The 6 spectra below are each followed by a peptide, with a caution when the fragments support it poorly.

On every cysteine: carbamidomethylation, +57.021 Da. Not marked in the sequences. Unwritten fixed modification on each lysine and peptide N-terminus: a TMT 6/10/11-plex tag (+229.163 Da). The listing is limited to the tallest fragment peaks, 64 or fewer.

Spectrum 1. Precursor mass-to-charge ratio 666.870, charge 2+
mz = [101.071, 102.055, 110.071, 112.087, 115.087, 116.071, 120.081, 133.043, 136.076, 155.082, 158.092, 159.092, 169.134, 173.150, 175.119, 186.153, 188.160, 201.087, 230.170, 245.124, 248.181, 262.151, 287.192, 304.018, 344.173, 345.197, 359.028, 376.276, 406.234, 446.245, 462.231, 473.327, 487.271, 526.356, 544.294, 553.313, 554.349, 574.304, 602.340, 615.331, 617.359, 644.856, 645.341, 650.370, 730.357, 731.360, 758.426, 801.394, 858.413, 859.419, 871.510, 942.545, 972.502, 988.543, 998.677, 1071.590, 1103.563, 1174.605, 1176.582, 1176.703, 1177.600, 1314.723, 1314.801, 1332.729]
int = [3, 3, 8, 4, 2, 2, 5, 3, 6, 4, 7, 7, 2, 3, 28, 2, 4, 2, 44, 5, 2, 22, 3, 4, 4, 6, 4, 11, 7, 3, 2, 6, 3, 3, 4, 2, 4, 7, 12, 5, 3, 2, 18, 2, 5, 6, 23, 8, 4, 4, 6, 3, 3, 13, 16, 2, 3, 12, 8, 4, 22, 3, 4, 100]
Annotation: y1+ +R at 175.119; y2+ +S at 262.151; y4+ +AE at 462.231; y10+ at 988.543; b1+ +D at 345.197; b2+ +T at 446.245; b4+ +GA at 574.304; b5+ +A at 645.341; b6+ +L at 758.426; b7+ +L at 871.510; b8+ +A at 942.545; b9+ +E at 1071.590; y1-NH3+ at 158.092; y2-NH3+ at 245.124; prec+ at 1332.729; immonium E at 102.055; immonium R-NH3 at 112.087; whole tag at 230.170
Putative peptide: DTGAALLAESR (confidence 0.99)

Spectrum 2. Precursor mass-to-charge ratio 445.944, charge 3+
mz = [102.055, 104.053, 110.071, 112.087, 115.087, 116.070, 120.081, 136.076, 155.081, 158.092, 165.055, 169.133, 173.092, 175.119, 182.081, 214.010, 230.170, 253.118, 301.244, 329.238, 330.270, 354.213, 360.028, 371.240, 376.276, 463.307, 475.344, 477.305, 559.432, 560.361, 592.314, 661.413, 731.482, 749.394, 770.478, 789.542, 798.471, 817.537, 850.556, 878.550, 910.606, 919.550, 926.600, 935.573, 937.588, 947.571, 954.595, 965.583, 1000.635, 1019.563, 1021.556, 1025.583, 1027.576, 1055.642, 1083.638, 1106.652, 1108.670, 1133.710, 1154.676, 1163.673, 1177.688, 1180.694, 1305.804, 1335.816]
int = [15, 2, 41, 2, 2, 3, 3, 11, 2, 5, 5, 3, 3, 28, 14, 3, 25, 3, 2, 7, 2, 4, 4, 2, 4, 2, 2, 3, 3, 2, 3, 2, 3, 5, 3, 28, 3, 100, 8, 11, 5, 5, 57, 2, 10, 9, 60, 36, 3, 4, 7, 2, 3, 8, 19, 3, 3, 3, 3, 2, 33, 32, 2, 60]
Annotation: y1+ +R at 175.119; y3+ +PV at 371.240; y7+ at 749.394; b3+ +KSG at 731.482; b4+ +F at 878.550; b5+ +S at 965.583; y1-NH3+ at 158.092; y3-NH3+ at 354.213; b5-H2O+ at 947.571; a1+ at 559.432; a4+ at 850.556; a5+ at 937.588; prec+ at 1335.816; immonium R-NH3 at 112.087; immonium F at 120.081; whole tag at 230.170
Putative peptide: KSGFSPVR (confidence 0.90)

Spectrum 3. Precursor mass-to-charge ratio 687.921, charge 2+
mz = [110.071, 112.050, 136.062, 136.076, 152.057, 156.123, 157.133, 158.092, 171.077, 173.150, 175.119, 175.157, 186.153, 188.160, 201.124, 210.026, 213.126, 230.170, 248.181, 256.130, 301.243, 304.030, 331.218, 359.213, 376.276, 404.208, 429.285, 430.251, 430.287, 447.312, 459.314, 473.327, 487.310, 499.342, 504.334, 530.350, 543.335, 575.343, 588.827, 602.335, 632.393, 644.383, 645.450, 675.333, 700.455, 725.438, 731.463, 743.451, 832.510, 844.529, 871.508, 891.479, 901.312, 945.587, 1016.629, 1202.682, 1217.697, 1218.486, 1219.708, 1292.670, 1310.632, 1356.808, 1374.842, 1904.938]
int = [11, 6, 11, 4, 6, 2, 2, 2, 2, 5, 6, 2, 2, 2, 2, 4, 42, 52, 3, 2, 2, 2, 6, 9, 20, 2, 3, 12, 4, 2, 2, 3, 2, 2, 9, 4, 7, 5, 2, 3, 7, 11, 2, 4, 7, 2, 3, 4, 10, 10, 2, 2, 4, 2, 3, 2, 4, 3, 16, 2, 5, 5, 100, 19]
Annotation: y1+ +K at 376.276; y2+ +Q at 504.334; y3+ +Q at 632.393; y4+ +V at 731.463; y5+ +T at 832.510; y6+ +I at 945.587; y7+ +A at 1016.629; b1+ +E at 359.213; b2+ +A at 430.251; b3+ +I at 543.335; b4+ +T at 644.383; b5+ +V at 743.451; b6+ +Q at 871.508; y2-NH3+ at 487.310; b5-H2O+ at 725.438; a1+ at 331.218; prec+ at 1374.842; whole tag at 230.170
Putative peptide: EAITVQQK (confidence 0.99)

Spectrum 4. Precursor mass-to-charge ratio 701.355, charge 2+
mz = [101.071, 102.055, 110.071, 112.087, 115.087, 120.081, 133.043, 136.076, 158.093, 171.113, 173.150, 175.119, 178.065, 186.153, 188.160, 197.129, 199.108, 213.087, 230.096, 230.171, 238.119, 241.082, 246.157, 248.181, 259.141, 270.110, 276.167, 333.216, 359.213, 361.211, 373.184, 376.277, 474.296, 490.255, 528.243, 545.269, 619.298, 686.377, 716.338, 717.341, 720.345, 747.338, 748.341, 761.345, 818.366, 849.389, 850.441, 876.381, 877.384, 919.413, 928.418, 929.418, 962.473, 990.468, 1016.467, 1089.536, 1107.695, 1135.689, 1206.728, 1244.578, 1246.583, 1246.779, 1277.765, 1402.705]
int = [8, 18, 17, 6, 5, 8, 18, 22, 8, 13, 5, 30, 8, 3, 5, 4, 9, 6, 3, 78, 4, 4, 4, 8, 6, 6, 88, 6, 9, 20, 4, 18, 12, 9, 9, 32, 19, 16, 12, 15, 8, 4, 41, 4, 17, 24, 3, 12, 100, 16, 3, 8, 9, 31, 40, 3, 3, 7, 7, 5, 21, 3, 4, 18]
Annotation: y1+ +R at 175.119; y2+ +T at 276.167; y5+ +YYN at 716.338; y7+ +PD at 928.418; b1+ +M at 361.211; b2+ +L at 474.296; b4+ +PD at 686.377; y1-NH3+ at 158.093; y2-NH3+ at 259.141; y3-NH3+ at 373.184; a1+ at 333.216; immonium R-NH3 at 112.087; immonium Y at 136.076; whole tag at 230.171
Putative peptide: MLPDYYNTR (confidence 0.99)

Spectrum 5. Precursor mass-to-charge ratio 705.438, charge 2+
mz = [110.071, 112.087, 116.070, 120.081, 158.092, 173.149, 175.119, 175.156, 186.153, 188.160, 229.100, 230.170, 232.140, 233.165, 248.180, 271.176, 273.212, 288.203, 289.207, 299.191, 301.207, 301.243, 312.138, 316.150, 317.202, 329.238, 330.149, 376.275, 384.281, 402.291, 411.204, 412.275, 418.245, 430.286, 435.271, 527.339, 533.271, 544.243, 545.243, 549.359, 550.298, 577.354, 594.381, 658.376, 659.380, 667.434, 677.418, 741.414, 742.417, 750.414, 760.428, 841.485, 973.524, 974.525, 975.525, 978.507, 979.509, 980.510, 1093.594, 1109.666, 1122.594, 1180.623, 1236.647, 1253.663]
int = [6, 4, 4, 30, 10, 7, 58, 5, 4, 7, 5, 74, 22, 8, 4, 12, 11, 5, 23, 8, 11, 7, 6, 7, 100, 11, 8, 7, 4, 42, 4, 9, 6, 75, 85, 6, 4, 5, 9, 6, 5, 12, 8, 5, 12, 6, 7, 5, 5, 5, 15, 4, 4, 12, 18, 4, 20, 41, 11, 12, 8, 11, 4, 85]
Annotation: y1+ +R at 175.119; y2+ +G at 232.140; y11+ at 1109.666; b1+ +A at 301.207; b5+ at 667.434; y1-NH3+ at 158.092; a1+ at 273.212; immonium R-NH3 at 112.087; whole tag at 230.170
Putative peptide: APVVAIAVLDGR (confidence 0.70); or something unlisted (confidence 0.30)

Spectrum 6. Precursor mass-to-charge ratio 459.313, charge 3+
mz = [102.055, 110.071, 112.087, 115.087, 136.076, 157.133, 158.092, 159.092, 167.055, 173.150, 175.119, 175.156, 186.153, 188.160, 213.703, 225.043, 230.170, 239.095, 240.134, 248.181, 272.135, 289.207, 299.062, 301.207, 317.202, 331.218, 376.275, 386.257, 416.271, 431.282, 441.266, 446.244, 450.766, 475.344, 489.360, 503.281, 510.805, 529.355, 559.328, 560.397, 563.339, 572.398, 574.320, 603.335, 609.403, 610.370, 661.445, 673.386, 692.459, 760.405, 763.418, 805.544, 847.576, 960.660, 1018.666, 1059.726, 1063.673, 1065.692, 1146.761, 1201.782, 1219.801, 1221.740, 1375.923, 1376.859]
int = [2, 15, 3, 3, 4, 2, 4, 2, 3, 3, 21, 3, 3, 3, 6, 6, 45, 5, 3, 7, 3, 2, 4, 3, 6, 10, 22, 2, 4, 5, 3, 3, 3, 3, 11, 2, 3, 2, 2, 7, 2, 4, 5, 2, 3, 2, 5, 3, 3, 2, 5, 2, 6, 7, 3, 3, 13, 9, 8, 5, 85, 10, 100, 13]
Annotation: y1+ +K at 376.275; y4+ +GGK at 847.576; y5+ +L at 960.660; y6+ +V at 1059.726; b1+ +S at 317.202; b2+ +V at 416.271; b3+ +L at 529.355; a1+ at 289.207; prec+ at 1375.923; whole tag at 230.170
Putative peptide: SVLGGKK (confidence 0.90)

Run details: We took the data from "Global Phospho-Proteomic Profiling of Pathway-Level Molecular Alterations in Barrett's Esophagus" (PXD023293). Species sampled: Homo sapiens. The peptides result from digestion with trypsin. Acquisition instrument: Q Exactive HF-X. Multiply charged fragments may be listed at their singly charged m/z, since the data were charge-deconvoluted.